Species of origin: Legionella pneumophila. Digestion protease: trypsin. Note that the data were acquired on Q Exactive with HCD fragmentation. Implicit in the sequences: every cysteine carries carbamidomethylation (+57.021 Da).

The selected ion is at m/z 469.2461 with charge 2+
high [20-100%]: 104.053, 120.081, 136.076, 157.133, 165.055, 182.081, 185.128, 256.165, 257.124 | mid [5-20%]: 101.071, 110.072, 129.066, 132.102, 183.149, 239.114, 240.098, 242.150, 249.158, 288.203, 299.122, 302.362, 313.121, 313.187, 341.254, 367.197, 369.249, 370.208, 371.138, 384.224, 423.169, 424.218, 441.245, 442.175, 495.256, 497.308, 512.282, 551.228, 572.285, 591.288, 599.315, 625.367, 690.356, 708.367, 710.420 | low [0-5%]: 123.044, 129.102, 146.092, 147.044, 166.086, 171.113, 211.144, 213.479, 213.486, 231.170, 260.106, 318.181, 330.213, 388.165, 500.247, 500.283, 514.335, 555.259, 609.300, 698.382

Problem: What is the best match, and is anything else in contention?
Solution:
1. AIAIQQMY | 99%

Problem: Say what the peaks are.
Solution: 101.07: immonium Q, 104.05: immonium M, 136.08: immonium Y, 157.13: a2+, 182.08: y1+, 185.13: b2+, 242.15: IQ internal, 256.17: b3+, 257.12: QQ internal, 260.11: QM internal, 313.12: y2+, 313.19: AIQ internal, 341.25: a4+, 369.25: b4+, 370.21: IQQ internal, 388.17: QQM internal, 423.17: y3-H2O+, 441.25: AIQQ internal, 497.31: b5+, 551.23: y4-H2O+, 625.37: b6+